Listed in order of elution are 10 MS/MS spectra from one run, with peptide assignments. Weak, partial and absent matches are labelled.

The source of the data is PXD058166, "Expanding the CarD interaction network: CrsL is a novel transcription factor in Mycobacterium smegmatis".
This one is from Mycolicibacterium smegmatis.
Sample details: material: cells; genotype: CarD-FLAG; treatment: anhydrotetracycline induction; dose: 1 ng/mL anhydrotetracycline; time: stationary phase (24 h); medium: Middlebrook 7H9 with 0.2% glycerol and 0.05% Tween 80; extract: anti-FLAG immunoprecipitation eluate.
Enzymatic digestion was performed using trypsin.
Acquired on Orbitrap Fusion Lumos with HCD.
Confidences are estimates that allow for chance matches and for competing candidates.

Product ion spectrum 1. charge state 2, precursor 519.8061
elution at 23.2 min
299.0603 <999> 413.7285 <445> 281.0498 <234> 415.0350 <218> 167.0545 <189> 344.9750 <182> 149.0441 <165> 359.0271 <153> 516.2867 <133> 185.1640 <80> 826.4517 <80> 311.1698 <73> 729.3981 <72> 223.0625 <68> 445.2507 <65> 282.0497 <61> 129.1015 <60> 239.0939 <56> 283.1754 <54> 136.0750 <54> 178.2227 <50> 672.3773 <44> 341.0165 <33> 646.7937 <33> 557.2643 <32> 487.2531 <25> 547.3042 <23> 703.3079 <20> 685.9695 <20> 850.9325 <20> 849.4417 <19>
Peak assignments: 413.7285 is y(10)++, 516.2867 is y(6), 185.1640 is a(2), 826.4517 is y(10), 311.1698 is VPGG internal, 729.3981 is y(9), 445.2507 is y(5), 672.3773 is y(8)
Suggested sequence: LVPGGVAAAAGR
Reliability: 0.90
Mass error: -0.5 ppm

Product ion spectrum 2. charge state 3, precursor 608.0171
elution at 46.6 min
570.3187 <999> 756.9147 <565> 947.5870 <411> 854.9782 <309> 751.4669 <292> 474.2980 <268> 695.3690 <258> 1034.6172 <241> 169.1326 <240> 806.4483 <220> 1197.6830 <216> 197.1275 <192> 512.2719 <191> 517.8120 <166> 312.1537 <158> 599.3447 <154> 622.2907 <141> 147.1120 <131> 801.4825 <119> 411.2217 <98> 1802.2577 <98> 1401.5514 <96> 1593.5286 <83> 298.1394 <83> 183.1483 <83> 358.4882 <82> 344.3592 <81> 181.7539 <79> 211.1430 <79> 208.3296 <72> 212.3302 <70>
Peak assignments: 570.3187 is y(15)+++, 756.9147 is y(13)++, 947.5870 is y(8), 854.9782 is y(15)++, 751.4669 is y(6), 474.2980 is y(8)++, 1034.6172 is y(9), 169.1326 is PV-CO internal, 806.4483 is y(14)++, 1197.6830 is y(10), 197.1275 is PV internal, 512.2719 is b(5), 517.8120 is y(9)++, 312.1537 is PVD internal, 599.3447 is y(10)++, 147.1120 is y(1), 411.2217 is y(3), 183.1483 is a(2), 211.1430 is b(2)
Suggested sequence: IPVDSIYSPVLKVTYK
Reliability: 0.99
Mass error: +0.4 ppm

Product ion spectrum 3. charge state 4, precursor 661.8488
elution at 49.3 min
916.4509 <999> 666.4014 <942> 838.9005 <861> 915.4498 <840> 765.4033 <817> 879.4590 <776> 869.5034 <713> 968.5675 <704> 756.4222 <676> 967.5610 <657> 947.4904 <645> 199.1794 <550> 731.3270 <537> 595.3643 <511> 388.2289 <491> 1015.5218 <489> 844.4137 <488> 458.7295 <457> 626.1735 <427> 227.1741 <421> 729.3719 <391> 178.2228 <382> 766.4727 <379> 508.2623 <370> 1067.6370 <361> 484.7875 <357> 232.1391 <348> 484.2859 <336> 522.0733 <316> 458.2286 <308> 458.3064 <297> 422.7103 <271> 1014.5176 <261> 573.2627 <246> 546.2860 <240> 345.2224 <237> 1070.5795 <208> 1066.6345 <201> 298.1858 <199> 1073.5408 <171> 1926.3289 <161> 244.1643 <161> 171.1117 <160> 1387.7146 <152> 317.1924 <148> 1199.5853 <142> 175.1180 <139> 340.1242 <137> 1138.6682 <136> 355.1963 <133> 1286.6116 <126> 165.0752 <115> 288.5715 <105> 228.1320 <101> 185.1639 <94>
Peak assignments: 838.9005 is y(16)++, 869.5034 is b(9), 968.5675 is b(10), 756.4222 is b(8), 947.4904 is y(9), 388.2289 is y(4), 484.7875 is b(10)++, 484.2859 is y(5)-NH3, 546.2860 is b(6), 317.1924 is y(3), 1199.5853 is y(11), 175.1180 is y(1), 340.1242 is SHD internal, 1286.6116 is y(12)
Suggested sequence: KTASGTPLLVGYVASHDPSFDLAAAR
Reliability: 0.90
Mass error: +0.2 ppm
Likely co-fragmented peptide: RTAEDTGLAVTTVAHLLGR (3+), giving 232.1391 is y(2), 345.2224 is y(3), 458.3064 is y(4), 573.2627 is b(5), 595.3643 is y(5), 666.4014 is y(6), 731.3270 is b(7), 844.4137 is b(8), 915.4498 is b(9), 967.5610 is y(9), 1014.5176 is b(10), 1066.6345 is y(10)

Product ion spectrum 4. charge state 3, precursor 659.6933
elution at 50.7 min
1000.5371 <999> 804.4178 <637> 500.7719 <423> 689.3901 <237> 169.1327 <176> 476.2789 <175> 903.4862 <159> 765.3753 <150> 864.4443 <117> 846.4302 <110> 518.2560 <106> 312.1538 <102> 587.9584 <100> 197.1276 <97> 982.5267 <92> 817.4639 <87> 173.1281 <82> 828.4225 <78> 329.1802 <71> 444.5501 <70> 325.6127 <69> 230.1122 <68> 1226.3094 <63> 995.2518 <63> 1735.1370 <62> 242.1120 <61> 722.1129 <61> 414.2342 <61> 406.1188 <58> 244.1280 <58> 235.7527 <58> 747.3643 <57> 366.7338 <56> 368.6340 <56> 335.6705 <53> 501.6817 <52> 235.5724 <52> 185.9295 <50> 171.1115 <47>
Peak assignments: 1000.5371 is y(10), 804.4178 is y(8), 500.7719 is y(10)++, 689.3901 is y(7), 169.1327 is PV-CO internal, 476.2789 is y(4), 903.4862 is y(9), 765.3753 is b(8), 864.4443 is b(9), 846.4302 is b(9)-H2O, 518.2560 is b(5)-H2O, 312.1538 is PVD internal, 197.1276 is PV internal, 982.5267 is y(10)-H2O, 329.1802 is TGAV internal, 230.1122 is TGA internal, 242.1120 is b(3)-H2O, 244.1280 is GVS internal, 747.3643 is b(8)-H2O, 171.1115 is AV internal
Suggested sequence: ASTYITGAVIPVDGGVSTIR
Reliability: 0.90
Mass error: +0.1 ppm

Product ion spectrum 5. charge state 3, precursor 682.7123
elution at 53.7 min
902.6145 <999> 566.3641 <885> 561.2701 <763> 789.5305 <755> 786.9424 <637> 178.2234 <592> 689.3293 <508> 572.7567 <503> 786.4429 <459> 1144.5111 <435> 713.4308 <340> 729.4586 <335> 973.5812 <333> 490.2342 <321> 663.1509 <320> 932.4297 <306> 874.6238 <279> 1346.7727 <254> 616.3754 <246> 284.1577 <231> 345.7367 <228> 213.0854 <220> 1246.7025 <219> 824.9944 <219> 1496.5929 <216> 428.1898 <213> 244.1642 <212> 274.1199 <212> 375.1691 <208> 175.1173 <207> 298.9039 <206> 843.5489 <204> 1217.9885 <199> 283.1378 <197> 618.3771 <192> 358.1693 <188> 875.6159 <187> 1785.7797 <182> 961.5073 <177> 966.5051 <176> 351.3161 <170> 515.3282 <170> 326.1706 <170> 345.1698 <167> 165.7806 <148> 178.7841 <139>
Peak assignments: 902.6145 is b(8), 561.2701 is y(6), 789.5305 is b(7), 689.3293 is y(7), 572.7567 is y(11)++, 1144.5111 is y(11), 490.2342 is y(5), 932.4297 is y(9), 874.6238 is a(8), 345.7367 is b(6)++, 175.1173 is y(1), 326.1706 is LPD internal, 345.1698 is y(7)++
Suggested sequence: IPIRLPVLPDGWQANSGGR
Reliability: 0.90
Mass error: -1.0 ppm

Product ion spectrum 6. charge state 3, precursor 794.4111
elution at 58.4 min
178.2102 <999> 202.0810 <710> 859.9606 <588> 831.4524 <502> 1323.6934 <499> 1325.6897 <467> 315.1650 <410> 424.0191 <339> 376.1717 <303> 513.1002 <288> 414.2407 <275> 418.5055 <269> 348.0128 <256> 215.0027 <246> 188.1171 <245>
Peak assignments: 202.0810 is b(2), 859.9606 is y(17)++, 831.4524 is y(16)++, 1323.6934 is y(12), 315.1650 is b(3)
Suggested sequence: SNLANYGPAGIGDIDITKVGFMK
Reliability: 0.60

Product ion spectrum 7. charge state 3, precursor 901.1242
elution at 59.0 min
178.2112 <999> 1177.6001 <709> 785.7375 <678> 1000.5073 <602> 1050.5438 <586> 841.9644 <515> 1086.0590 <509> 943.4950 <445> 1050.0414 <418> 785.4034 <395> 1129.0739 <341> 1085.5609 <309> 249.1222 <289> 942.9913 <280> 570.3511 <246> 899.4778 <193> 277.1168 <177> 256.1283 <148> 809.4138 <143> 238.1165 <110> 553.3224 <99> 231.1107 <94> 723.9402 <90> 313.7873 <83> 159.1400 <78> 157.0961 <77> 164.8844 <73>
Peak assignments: 1177.6001 is y(21)++, 785.7375 is y(21)+++ 13C, 1000.5073 is y(17)++, 1050.5438 is y(18)++ 13C, 841.9644 is y(14)++, 1086.0590 is y(19)++ 13C, 943.4950 is y(16)++ 13C, 1050.0414 is y(18)++, 785.4034 is y(21)+++, 1129.0739 is y(20)++, 1085.5609 is y(19)++, 249.1222 is a(2), 942.9913 is y(16)++, 570.3511 is y(10)++, 899.4778 is y(15)++, 277.1168 is b(2), 256.1283 is APS internal, 238.1165 is APS-H2O internal
Suggested sequence: EFAPSAVDSDWELDIAGQRVQVIR
Reliability: 0.90
Mass error: +0.0 ppm

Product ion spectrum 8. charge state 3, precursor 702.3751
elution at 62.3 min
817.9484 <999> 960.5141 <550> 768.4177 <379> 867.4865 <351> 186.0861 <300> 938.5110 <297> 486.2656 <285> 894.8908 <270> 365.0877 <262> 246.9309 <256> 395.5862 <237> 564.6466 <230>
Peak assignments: 817.9484 is y(15)++, 960.5141 is y(18)++, 768.4177 is y(14)++, 867.4865 is y(16)++, 186.0861 is b(2)
Suggested sequence: ANADVVYVAFRDTVAAVAPR
Reliability: 0.60

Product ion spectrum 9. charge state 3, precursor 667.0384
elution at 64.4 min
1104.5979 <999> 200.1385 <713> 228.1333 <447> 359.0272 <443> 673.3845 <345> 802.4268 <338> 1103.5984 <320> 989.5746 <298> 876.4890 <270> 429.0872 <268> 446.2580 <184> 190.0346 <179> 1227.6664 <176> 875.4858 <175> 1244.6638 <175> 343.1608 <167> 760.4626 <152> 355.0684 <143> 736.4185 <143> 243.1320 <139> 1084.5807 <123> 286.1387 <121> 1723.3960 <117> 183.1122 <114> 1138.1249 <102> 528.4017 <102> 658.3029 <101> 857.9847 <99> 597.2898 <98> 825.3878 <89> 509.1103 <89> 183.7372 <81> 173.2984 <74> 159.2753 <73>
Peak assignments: 228.1333 is GAV internal, 673.3845 is y(7), 802.4268 is y(8), 446.2580 is y(4), 1244.6638 is y(12), 343.1608 is GAVD internal, 736.4185 is y(14)++, 1084.5807 is b(10), 286.1387 is b(3)
Suggested sequence: DGLELVKVETLEGAVDALK
Reliability: 0.90
Mass error: +2.4 ppm

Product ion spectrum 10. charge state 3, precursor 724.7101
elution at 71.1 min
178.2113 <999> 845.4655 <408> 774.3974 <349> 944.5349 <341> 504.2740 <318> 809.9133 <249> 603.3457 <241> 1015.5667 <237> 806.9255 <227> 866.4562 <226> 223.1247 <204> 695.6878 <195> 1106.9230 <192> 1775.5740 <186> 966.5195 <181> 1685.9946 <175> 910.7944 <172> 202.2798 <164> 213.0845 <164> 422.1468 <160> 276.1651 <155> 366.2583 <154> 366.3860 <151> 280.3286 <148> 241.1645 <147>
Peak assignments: 845.4655 is y(7), 944.5349 is y(8), 504.2740 is y(4), 603.3457 is y(5), 1015.5667 is y(9), 806.9255 is y(17)-NH3++, 213.0845 is b(2)-H2O, 276.1651 is y(2)
Suggested sequence: (+42.01)-STPGTGAAGATSGVAVELVDLTR
Reliability: 0.90
Mass error: +0.7 ppm